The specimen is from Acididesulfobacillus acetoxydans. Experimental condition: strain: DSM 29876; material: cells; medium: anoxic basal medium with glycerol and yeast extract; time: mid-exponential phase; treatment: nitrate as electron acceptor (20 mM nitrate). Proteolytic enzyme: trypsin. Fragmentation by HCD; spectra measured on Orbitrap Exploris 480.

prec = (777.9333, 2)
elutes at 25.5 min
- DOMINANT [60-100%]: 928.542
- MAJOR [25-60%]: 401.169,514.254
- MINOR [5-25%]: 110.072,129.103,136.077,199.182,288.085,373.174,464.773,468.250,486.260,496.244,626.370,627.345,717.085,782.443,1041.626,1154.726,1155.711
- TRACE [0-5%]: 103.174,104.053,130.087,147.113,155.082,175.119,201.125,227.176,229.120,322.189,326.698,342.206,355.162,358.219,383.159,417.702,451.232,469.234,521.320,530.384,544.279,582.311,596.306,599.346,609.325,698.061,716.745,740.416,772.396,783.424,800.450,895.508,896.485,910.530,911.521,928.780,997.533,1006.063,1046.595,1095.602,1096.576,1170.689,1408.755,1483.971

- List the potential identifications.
  - GDDILIPWDRVKK, good, 90%

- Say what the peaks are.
  129.103 is y1-H2O | 130.087 is y1-NH3 | 147.113 is y1 | 199.182 is internal IL-CO | 201.125 is internal DI-CO | 227.176 is internal IL | 229.120 is internal DI | 288.085 is b3 | 342.206 is internal DIL | 373.174 is a4 | 383.159 is b4-H2O | 401.169 is b4 | 464.773 is y7(2+) | 486.260 is a5 | 496.244 is b5-H2O | 514.254 is b5 | 521.320 is y8(2+) | 530.384 is y4 | 582.311 is b10-H2O(2+) | 599.346 is a6 | 609.325 is b6-H2O | 627.345 is b6 | 740.416 is y12-H2O(2+) | 910.530 is y7-H2O | 911.521 is y7-NH3 | 928.542 is y7 | 1041.626 is y8 | 1154.726 is y9 | 1408.755 is b12